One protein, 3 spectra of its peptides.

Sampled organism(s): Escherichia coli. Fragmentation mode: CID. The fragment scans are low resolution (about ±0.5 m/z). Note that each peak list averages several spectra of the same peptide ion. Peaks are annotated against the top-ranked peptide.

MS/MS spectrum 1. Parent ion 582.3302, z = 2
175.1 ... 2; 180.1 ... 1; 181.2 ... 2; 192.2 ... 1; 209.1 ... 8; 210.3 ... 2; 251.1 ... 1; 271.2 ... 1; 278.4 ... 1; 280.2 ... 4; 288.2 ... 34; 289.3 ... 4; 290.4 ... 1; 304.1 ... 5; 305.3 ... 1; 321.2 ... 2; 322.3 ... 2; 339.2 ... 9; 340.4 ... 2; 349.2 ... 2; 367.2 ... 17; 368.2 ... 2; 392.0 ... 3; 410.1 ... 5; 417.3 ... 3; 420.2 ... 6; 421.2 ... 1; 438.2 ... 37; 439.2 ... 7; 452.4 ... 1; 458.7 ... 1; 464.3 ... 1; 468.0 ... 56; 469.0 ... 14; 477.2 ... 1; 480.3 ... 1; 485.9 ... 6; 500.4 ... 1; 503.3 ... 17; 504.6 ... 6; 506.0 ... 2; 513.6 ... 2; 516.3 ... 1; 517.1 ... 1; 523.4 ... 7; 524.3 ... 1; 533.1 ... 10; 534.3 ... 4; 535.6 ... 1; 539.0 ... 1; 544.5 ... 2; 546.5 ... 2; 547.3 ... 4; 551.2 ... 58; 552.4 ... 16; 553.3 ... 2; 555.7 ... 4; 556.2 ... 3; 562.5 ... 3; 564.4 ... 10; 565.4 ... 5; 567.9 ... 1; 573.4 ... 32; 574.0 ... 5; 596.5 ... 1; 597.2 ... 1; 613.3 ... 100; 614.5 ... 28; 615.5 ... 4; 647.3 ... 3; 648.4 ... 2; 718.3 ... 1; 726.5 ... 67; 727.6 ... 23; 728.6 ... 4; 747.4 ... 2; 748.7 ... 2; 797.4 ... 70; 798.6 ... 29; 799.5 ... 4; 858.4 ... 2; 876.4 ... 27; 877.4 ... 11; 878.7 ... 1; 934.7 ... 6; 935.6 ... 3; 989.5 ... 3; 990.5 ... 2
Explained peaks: 288.2 y2; 417.3 y3; 613.3 y5; 726.5 y6; 797.4 y7; 934.7 y8; 468.0 y8^2+; 503.3 y9^2+; 367.2 b4; 438.2 b5; 551.2 b6; 876.4 b9; 989.5 b10; 420.2 b5-H2O; 533.1 b6-H2O; 339.2 a4; 573.4 prec-H2O^2+; 368.2 b4 isotope; 421.2 b5-H2O isotope; 439.2 b5 isotope; 727.6 y6 isotope; 798.6 y7 isotope; 877.4 b9 isotope; 935.6 y8 isotope; 990.5 b10 isotope
Match: SAAHALPVEIR
Match confidence: confident

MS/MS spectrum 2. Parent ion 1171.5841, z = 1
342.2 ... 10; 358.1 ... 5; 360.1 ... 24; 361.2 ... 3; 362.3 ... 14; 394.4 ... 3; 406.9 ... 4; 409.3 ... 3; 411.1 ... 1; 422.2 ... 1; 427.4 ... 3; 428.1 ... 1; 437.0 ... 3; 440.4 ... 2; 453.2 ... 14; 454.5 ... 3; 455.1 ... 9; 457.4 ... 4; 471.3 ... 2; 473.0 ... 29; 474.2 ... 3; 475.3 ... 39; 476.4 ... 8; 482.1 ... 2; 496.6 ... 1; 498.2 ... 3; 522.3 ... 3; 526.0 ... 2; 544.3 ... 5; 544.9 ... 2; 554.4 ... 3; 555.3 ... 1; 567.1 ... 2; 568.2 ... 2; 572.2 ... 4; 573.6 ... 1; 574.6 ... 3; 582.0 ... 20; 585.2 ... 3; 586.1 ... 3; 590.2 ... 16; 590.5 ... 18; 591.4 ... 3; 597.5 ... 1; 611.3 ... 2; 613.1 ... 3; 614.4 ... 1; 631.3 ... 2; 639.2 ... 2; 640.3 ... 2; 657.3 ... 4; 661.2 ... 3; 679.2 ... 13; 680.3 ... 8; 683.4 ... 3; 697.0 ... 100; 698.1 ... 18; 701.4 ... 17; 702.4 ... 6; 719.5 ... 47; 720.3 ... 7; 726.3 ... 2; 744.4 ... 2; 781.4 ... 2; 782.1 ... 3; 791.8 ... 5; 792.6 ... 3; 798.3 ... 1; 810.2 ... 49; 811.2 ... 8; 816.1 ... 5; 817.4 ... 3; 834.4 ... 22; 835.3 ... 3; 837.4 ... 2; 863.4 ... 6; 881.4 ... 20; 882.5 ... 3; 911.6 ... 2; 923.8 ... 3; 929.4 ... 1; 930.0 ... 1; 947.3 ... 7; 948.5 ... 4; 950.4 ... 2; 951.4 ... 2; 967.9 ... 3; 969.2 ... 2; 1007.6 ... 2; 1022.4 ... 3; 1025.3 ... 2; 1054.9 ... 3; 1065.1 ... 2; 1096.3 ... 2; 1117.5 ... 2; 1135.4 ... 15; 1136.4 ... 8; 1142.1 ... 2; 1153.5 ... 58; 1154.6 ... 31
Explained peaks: 362.3 y4; 475.3 y5; 590.5 y6; 719.5 y7; 834.4 y8; 453.2 b4; 697.0 b6; 810.2 b7; 881.4 b8; 701.4 y7-H2O; 679.2 b6-H2O; 1153.5 prec-H2O; 476.4 y5 isotope; 591.4 y6 isotope; 680.3 b6-H2O isotope; 698.1 b6 isotope; 702.4 y7-H2O isotope; 811.2 b7 isotope; 835.3 y8 isotope; 882.5 b8 isotope
Match: Q(pyro)IIDEDLASGK
Match confidence: confident

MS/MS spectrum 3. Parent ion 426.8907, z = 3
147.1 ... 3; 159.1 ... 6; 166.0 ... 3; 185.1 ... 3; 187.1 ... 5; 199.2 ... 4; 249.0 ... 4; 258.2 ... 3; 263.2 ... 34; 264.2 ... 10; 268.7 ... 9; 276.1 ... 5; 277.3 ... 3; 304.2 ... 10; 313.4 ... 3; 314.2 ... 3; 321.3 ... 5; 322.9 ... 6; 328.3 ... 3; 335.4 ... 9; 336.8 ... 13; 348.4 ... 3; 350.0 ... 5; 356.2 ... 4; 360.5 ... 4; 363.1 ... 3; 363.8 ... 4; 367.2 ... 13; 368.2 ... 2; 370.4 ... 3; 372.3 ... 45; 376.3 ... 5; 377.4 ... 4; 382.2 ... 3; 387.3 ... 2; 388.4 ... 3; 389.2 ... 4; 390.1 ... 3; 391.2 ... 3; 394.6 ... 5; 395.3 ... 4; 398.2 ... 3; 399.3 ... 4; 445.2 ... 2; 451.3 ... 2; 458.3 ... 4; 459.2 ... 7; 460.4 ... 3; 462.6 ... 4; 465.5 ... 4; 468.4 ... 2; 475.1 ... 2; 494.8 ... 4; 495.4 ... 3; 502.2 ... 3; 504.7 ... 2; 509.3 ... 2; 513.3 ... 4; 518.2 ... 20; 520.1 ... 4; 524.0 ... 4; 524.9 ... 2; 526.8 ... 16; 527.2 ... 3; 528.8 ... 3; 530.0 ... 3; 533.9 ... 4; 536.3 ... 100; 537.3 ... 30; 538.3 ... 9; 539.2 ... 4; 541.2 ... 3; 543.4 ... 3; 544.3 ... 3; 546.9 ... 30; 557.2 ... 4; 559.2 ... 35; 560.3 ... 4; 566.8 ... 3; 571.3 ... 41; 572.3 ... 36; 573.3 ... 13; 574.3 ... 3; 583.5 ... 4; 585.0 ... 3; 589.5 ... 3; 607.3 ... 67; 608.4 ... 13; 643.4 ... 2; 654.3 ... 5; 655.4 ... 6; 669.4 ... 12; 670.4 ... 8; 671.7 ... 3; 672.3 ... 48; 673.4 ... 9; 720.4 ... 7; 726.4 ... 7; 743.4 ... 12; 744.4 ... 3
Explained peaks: 147.1 y1; 276.1 y2; 536.3 y4; 268.7 y4^2+; 607.3 y5; 304.2 y5^2+; 720.4 y6; 546.9 y9^2+; 187.1 b2; 445.2 b4; 559.2 b5; 672.3 b6; 336.8 b6^2+; 743.4 b7; 372.3 b7^2+; 518.2 y4-H2O; 537.3 y4 isotope; 560.3 b5 isotope; 608.4 y5 isotope; 673.4 b6 isotope; 744.4 b7 isotope
Match: SVEENLALFEK
Match confidence: confident

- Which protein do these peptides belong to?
  Glutamine--tRNA ligase (glnS, P00962).

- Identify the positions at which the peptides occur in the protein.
  QIIDEDLASGK (14-24), SVEENLALFEK (150-160), SAAHALPVEIR (461-471).

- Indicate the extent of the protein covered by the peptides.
  Sequence coverage: 33/554 residues, 6%.